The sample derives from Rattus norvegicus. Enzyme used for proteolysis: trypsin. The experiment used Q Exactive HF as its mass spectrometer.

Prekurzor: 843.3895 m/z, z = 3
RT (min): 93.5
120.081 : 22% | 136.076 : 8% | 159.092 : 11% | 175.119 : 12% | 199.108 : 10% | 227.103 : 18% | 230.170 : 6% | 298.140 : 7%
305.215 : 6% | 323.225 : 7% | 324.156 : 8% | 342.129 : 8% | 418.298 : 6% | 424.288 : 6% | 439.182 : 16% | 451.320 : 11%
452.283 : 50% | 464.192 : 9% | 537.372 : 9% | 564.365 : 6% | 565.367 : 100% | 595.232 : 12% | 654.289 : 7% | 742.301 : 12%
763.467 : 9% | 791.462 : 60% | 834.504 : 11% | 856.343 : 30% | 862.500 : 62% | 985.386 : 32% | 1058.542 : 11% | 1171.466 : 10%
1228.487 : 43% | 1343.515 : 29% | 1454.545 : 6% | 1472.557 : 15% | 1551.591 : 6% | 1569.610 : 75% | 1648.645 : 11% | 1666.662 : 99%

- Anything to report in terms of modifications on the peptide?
  Yes, namely a TMTpro tag on the N-terminus and carbamidomethylation on C16.

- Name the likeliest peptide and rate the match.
    [TMTpro]-FIPEAPPEDGWENFMC[Carbamidomethyl]ER - confident

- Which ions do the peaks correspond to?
  120.081 is imm F, 159.092 is imm W, 175.119 is y1, 199.108 is int(PE-28), 227.103 is int(PE), 298.140 is int(PEA), 305.215 is tag ion, 324.156 is int(PPE), 342.129 is int(PED), 424.288 is a1, 439.182 is int(PPED), 452.283 is b1, 464.192 is y3, 537.372 is a2, 565.367 is b2, 595.232 is y4, 742.301 is y5, 763.467 is a4, 791.462 is b4, 834.504 is a5, 856.343 is y6, 862.500 is b5, 985.386 is y7, 1171.466 is y8, 1228.487 is y9, 1343.515 is y10, 1454.545 is y11-18, 1472.557 is y11, 1551.591 is y12-18, 1569.610 is y12, 1648.645 is y13-18, 1666.662 is y13

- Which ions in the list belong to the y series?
  y1, y3, y4, y5, y6, y7, y8, y9, y10, y11, y12 and y13.

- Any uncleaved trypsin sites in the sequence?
  It has none.